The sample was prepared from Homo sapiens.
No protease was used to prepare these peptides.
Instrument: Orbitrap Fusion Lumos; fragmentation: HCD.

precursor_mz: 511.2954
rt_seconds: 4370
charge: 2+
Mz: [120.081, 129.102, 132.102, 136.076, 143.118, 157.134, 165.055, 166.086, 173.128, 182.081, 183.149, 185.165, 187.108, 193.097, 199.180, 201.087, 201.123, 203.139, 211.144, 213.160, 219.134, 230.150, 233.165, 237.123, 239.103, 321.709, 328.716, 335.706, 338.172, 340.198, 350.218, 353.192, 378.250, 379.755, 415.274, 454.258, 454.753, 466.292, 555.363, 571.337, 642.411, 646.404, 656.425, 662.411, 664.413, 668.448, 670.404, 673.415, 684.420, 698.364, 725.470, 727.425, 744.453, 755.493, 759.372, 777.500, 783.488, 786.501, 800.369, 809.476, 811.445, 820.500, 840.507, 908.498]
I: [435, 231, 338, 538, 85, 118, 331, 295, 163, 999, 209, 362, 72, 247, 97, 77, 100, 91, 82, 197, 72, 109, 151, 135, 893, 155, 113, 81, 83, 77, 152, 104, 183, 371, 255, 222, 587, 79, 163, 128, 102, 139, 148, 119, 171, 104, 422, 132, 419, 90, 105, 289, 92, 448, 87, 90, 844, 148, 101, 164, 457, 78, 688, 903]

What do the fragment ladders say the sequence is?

Given a precursor m/z of 511.2954 and a charge of 2+, the neutral mass equals 1020.576 Da.

y series, read from the C-terminus, beginning at water plus a proton (19.018):
y1 182.081: +163.063 = Y
y2 239.103: +57.022 = G
y3 338.172: +99.069 = V
y(n) 698.364: +360.192 = residues not identified by this step
y(n) 811.445: +113.081 = L/I
y(n) 908.498: +97.053 = P
Mass difference, last y ion to MH+: 113.09 = L/I

b series read N-terminus first; origin at a proton (1.007):
b2 211.144: +210.137 = a gap that could be L/I + P
b(n) 684.420: +473.276 = residues not identified by this step
b(n) 783.488: +99.068 = V
b(n) 840.507: +57.019 = G
Between the last b ion and the whole peptide (MH+ - H2O): 163.07 = Y

Reading, N- to C-terminus: LPL[360.192 Da]VGY (unresolved stretches are given as masses). Leu and Ile weigh the same, so both are written L.

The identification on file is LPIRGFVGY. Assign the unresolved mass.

360.192: RGF, 360.191 by calculation
The peptide's calculated mass is 1020.576 Da.

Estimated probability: 0.99
Ions assigned:
| m/z | ion |
|---|---|
| 182.081 | y1+ |
| 908.498 | y8+ |
| 239.103 | y2+ |
| 783.488 | b7+ |
| 840.507 | b8+ |
| 454.753 | y8++ |
| 136.076 | Y immonium |
| 811.445 | y7+ |
| 755.493 | a7+ |
| 120.081 | F immonium |
| 670.404 | internal PIRGFV |
| 684.420 | b6+ |
| 183.149 | a2+ |
| 656.425 | a6+ |
| 571.337 | internal PIRGF |
| 698.364 | y6+ |
| 338.172 | y3+ |
| 211.144 | b2+ |